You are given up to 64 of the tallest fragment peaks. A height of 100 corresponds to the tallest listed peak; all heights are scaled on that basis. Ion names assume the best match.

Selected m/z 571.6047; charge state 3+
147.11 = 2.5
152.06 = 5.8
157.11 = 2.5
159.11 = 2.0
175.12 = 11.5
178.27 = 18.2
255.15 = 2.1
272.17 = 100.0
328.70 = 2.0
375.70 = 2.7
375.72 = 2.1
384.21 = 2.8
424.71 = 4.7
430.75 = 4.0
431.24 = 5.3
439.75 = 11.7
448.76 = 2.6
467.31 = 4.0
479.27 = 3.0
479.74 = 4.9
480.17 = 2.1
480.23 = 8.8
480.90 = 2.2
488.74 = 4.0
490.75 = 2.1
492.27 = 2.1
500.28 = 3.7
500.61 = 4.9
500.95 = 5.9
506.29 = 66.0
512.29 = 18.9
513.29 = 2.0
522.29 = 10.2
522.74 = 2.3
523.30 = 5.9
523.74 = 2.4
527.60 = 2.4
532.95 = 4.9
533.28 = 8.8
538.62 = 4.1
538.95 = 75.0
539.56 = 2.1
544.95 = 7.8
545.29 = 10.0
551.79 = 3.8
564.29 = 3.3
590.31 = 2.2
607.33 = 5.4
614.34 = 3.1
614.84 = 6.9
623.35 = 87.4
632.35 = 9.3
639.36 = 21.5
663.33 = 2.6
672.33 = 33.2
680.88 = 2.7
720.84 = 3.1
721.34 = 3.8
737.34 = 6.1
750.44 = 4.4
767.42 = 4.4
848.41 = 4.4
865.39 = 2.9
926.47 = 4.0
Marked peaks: none
Proposed peptide: none found
Precursor neutral mass: 1711.792 Da

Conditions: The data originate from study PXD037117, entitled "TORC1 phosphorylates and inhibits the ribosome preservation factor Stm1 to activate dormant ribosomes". Organisms in this study: Saccharomyces cerevisiae and Homo sapiens. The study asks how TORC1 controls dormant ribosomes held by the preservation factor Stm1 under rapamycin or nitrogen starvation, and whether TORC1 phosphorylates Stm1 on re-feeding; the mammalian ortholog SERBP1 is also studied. Experimental condition: extract: phosphopeptides (Fe(III)-IMAC enrichment). Measured on Orbitrap Fusion Lumos.